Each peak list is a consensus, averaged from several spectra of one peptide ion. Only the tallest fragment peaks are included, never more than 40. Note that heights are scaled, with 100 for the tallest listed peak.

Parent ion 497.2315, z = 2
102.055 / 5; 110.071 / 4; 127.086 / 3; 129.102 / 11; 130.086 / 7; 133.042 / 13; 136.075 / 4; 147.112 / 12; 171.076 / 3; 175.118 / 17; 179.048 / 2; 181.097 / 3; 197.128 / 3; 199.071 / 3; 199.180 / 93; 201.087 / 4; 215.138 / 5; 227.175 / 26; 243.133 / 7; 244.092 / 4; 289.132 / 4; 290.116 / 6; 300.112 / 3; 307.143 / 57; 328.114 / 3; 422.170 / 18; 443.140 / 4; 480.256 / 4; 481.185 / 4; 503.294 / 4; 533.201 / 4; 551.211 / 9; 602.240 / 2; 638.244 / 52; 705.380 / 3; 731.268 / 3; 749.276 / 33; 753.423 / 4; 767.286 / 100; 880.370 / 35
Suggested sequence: LLESEDC(cam)K
How sure: confident
Monoisotopic mass: 992.4485 Da; Share of listed intensity explained: 86%; Order not shown by the fragments: none
Annotated peaks: 102.055 imm E; 129.102 y1-H2O+; 130.086 y1-NH3+; 133.042 imm C(cam); 147.112 y1+; 199.180 a2+; 215.138 internal LE-CO; 227.175 b2+; 243.133 internal LE; 289.132 y2-H2O+; 290.116 y2-NH3+; 307.143 y2+; 422.170 y3+; 533.201 y4-H2O+; 551.211 y4+; 638.244 y5+; 749.276 y6-H2O+; 767.286 y6+; 880.370 y7+

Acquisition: The material is from Homo sapiens. Method used for fragmentation: HCD.